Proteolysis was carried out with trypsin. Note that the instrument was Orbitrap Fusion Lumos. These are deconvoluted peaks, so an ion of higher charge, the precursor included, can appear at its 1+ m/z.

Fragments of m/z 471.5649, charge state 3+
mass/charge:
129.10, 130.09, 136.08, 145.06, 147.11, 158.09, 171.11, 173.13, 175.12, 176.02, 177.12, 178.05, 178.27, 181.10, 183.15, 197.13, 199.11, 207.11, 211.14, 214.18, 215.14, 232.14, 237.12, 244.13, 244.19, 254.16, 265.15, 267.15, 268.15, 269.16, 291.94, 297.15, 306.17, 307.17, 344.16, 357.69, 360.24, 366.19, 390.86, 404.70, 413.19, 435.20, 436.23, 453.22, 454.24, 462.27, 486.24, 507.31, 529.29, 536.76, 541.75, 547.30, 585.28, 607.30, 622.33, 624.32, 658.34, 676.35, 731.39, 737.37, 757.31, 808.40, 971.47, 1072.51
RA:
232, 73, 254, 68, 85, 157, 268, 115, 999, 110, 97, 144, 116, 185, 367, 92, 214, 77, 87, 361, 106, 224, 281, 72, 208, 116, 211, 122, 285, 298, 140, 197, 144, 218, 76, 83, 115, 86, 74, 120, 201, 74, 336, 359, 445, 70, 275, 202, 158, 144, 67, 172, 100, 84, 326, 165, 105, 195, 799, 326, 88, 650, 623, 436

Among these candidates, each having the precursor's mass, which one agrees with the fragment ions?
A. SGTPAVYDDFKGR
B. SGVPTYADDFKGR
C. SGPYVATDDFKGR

Chosen: B (SGVPTYADDFKGR). Per candidate, the matched b and y ions number 8 for A, 16 for B and 8 for C.

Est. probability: 0.99
Fragment annotation: {"y1": 175.12, "y2": 232.14, "y3": 360.24, "y4": 507.31, "y4++": 254.16, "y5": 622.33, "y6": 737.37, "y7": 808.40, "y7++": 404.70, "y8": 971.47, "y8++": 486.24, "y9": 1072.51, "y9++": 536.76, "y10++": 585.28, "b2": 145.06, "b3": 244.13, "y1-NH3": 158.09, "Imm-Y": 136.08}